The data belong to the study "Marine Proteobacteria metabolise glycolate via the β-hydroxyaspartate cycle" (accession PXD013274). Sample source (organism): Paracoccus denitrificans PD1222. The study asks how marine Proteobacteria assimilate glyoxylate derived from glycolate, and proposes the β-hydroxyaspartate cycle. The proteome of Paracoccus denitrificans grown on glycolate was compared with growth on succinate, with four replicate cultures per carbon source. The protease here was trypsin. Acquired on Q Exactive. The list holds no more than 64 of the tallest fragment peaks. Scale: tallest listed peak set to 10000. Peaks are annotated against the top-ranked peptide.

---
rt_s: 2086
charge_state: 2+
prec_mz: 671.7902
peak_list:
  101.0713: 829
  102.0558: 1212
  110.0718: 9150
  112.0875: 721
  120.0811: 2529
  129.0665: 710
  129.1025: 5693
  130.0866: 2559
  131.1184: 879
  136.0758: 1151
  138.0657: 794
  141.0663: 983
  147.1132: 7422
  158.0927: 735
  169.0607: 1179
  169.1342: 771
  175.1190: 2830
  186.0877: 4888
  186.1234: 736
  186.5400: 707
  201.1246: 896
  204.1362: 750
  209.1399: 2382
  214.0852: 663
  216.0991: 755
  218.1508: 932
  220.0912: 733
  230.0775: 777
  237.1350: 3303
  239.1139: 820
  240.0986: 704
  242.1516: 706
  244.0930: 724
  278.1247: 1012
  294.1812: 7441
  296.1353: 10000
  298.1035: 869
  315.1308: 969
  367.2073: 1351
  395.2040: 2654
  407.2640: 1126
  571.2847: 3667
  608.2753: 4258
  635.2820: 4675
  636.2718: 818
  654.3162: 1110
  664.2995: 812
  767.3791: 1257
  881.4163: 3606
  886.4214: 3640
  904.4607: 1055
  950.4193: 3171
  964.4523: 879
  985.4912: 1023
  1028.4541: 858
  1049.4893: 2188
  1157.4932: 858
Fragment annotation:
  147.1132 y1 +K
  294.1812 y2 +F
  407.2640 y3 +I
  767.3791 y6 +C(+57.02)EA
  881.4163 y7 +N
  1028.4541 y8 +M(+15.99)
  1157.4932 y9 +E
  636.2718 y10++ +N
  186.0877 b2 +AN
  315.1308 b3 +E
  129.1025 y1-H2O
  130.0866 y1-NH3
  964.4523 y8-CH4SO
  169.0607 b2-NH3
  298.1035 b3-NH3
  158.0927 a2
  102.0558 imm. E
  120.0811 imm. F
Possible peptides:
  ANEM(+15.99)NC(+57.02)EAIFK [firm]
Formula: C55H87N15O20S2
Monoisotopic mass: 1341.5693 Da
Intensity explained: 37%
Backbone bonds with an ion: 8 of 10
Taxon: Paracoccus denitrificans